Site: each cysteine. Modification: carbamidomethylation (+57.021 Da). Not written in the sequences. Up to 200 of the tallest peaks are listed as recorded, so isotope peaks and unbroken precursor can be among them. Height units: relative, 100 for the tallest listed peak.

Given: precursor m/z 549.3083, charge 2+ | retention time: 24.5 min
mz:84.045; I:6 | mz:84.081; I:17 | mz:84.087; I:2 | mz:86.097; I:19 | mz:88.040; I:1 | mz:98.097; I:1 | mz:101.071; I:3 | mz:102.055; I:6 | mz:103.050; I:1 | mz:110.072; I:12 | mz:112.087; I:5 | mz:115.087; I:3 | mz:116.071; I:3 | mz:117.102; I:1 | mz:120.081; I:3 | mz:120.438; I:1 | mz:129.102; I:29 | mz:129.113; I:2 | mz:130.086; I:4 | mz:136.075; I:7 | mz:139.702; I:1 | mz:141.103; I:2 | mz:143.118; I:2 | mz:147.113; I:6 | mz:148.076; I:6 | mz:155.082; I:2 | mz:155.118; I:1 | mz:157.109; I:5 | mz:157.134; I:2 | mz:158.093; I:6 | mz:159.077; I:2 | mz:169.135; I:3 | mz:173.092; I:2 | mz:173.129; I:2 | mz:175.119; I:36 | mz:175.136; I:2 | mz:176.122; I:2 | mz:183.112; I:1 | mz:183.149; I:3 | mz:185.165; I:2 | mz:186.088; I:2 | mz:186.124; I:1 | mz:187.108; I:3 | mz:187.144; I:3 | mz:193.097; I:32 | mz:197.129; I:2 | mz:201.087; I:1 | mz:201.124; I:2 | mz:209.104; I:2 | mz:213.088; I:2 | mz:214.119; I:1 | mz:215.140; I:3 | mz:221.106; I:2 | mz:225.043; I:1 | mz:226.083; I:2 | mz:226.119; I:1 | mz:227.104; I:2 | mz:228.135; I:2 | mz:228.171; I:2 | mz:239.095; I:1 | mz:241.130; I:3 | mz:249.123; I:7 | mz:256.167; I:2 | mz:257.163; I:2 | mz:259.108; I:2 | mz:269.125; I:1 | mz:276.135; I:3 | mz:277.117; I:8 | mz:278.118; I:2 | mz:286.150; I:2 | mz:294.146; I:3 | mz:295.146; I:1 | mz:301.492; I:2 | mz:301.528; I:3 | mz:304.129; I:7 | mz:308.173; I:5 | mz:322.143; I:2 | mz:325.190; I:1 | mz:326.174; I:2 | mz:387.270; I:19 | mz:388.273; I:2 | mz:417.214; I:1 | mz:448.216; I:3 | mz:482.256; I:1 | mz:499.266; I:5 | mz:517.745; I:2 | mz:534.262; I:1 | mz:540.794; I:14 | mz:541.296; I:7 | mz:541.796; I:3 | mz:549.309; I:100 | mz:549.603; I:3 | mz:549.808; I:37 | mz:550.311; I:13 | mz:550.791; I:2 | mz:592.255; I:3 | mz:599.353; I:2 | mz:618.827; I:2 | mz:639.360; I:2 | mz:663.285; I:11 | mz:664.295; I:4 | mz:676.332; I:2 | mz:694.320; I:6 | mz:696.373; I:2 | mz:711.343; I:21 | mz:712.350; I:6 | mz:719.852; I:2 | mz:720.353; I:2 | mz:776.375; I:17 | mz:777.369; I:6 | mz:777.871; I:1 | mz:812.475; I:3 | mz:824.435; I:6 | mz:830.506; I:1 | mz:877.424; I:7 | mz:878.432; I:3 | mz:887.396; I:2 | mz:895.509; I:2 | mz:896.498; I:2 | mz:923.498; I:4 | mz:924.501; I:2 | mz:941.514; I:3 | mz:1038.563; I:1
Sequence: REVNPDLVR 0.99
PTMs: none
Elemental formula: C46H80N16O15
Monoisotopic mass: 1096.5989 Da
Share of listed intensity explained: 52%
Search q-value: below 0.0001
Protein match: DEAD/DEAH box helicase (OGH68_06810, A0ABY6I5E1)
Observed mass: 1096.602 Da
Order taken from the database: V3-N4, P5-D6
Peaks accounted for:
84.045  imm. E-H2O
86.097  imm. L/I
88.040  imm. D
102.055  imm. E
112.087  imm. R-NH3
129.113  a1
157.109  y1-H2O
158.093  y1-NH3
175.119  y1
176.122  y1+i
241.130  b4-H2O(2+)
257.163  y2-NH3
269.125  b2-NH3
286.150  b2
326.174  int(PDL)
387.270  y3
388.273  y3+i
499.266  b4
540.794  precursor-NH3(2+)
541.296  precursor-NH3(2+)+i
541.796  precursor-NH3(2+)+2i
549.309  precursor(2+)
549.808  precursor(2+)+i
550.311  precursor(2+)+2i
599.353  y5
694.320  b6-NH3
696.373  y6-NH3
711.343  b6
712.350  b6+i
812.475  y7
824.435  b7
895.509  a8
923.498  b8
924.501  b8+i
941.514  y8

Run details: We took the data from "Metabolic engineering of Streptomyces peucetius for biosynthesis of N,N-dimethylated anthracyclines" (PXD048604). The sample is from Streptomyces peucetius subsp. caesius. Proteolysis: trypsin. Mass spectrometer: Q Exactive HF. Fragmentation method: HCD.